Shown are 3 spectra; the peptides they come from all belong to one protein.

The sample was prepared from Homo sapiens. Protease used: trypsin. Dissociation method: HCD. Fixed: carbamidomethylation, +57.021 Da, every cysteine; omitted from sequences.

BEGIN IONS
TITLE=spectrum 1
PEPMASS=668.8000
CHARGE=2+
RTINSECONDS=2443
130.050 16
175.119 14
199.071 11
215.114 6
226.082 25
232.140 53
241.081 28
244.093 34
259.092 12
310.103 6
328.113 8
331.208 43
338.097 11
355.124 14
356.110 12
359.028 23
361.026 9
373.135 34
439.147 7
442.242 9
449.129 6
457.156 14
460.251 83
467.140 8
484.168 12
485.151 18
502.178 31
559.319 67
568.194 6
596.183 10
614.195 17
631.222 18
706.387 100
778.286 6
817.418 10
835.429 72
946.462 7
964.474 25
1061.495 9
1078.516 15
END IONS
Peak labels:
y1+: 175.12
y2+: 232.14
y3+: 331.21
y4+: 460.25
y5+: 559.32
y6+: 706.39
y7+: 835.43
y8+: 964.47
y9+: 1078.52
b1+: 130.05
b2+: 259.09
b3+: 373.14
b4+: 502.18
b5+: 631.22
b6+: 778.29
y2-NH3+: 215.11
y4-H2O+: 442.24
y7-H2O+: 817.42
y8-H2O+: 946.46
y9-NH3+: 1061.50
b2-H2O+: 241.08
b3-H2O+: 355.12
b3-NH3+: 356.11
b4-H2O+: 484.17
b4-NH3+: 485.15
b5-NH3+: 614.20
int EN-H2O: 226.08
int EN: 244.09
Proposed peptide: [+42.0106]-SENEEFVEVGR (good, 90%)

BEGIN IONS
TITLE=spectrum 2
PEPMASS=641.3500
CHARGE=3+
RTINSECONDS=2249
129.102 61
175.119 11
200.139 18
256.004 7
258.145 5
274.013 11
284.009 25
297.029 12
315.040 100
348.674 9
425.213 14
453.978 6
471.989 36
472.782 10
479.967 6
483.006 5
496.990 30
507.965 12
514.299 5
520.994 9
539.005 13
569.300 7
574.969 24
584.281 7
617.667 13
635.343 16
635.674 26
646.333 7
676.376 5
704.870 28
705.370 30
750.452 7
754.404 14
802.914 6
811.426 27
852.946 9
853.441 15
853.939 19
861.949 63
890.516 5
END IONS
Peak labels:
y1+: 175.12
y3+: 425.21
y5++: 348.67
y9++: 584.28
y11++: 704.87
y12++: 754.40
y13++: 811.43
y14++: 861.95
y14+++: 574.97
y15+++: 617.67
b2+: 200.14
b5+: 514.30
y13-NH3++: 802.91
y14-H2O++: 852.95
y14-NH3++: 853.44
parent-H2O+++: 635.34
parent-NH3+++: 635.67
y11++ isotope: 705.37
y14-NH3++ isotope: 853.94
Proposed peptide: AKTNVKLWGIDRDSYR (good, 90%)

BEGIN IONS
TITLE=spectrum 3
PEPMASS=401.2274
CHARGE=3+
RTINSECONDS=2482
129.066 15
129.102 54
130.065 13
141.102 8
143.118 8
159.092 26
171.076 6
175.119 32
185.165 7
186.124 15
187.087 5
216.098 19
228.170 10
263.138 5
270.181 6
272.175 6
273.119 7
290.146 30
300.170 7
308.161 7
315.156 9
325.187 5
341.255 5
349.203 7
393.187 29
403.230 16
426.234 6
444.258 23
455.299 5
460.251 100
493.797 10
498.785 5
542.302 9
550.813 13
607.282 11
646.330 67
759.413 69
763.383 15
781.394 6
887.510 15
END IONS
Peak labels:
y1+: 175.12
y2+: 290.15
y3+: 403.23
y4+: 460.25
y5+: 646.33
y6+: 759.41
y7+: 887.51
y7++: 444.26
y8++: 493.80
y9++: 550.81
b2+: 216.10
y2-NH3+: 273.12
y5-NH3++: 315.16
y9-NH3++: 542.30
b4-NH3+: 426.23
int VK: 228.17
int LW-CO: 272.18
int LW: 300.17
int VKL: 341.26
int NVKL: 455.30
imm. W: 159.09
Proposed peptide: TNVKLWGIDR (firm, 99%)

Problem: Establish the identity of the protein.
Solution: cAMP-dependent protein kinase type I-alpha regulatory subunit (PRKAR1A, P10644).

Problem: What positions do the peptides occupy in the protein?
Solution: AKTNVKLWGIDRDSYR (217-232), TNVKLWGIDR (219-228), SENEEFVEVGR (307-317).

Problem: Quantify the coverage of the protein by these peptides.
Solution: They account for 27 of the protein's 381 residues (7%).